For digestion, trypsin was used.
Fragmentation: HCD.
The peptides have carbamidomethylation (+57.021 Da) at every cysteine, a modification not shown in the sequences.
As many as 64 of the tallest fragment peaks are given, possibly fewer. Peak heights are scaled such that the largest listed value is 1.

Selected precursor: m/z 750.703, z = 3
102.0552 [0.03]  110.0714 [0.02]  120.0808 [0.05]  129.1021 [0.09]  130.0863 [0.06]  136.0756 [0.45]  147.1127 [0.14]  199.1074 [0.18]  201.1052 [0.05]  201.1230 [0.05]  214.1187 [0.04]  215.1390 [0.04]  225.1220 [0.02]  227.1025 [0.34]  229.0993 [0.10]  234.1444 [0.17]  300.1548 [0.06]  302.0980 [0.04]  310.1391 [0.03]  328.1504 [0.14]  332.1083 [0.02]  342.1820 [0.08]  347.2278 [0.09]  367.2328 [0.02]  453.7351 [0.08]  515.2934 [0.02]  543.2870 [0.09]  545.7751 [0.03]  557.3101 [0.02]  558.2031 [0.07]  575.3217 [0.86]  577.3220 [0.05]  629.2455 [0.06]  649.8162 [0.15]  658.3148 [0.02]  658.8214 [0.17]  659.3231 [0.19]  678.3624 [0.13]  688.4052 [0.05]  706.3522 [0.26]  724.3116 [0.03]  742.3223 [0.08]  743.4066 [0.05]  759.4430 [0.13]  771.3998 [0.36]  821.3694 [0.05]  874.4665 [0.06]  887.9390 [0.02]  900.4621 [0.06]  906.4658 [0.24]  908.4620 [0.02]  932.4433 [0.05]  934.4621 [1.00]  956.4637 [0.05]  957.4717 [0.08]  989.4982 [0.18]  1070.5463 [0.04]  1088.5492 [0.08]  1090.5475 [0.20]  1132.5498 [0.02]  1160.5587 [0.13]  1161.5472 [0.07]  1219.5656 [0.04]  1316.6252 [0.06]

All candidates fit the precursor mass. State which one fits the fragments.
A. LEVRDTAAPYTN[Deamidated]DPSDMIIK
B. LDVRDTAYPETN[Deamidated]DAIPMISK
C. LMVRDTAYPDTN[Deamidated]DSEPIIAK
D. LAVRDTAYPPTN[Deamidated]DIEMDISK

Best fit: B
b and y ions matched in the spectrum: 1 for A, 14 for B, 2 for C and 3 for D.

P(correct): 0.99
Interpreted peaks:
934.4621 → b8
575.3217 → y5
136.0756 → Y immonium
771.3998 → b7
227.1025 → internal PE
906.4658 → a8
1090.5475 → y10
659.3231 → y12^2 M+1
989.4982 → y9
199.1074 → internal PE-CO
658.8214 → y12^2
234.1444 → y2
649.8162 → y12-H2O^2
147.1127 → y1
328.1504 → internal PET
759.4430 → y7
1160.5587 → b10
229.0993 → internal PM
129.1021 → y1-H2O
347.2278 → y3
342.1820 → internal IPM
558.2031 → internal PETN[Deamidated]D
874.4665 → y8
300.1548 → internal DAI
130.0863 → y1-NH3
201.1230 → a2
743.4066 → a7
688.4052 → y6
201.1052 → internal PM-CO
302.0980 → internal N[Deamidated]DA
102.0552 → E immonium
545.7751 → y10^2
310.1391 → internal PET-H2O
557.3101 → y5-H2O
332.1083 → internal TN[Deamidated]D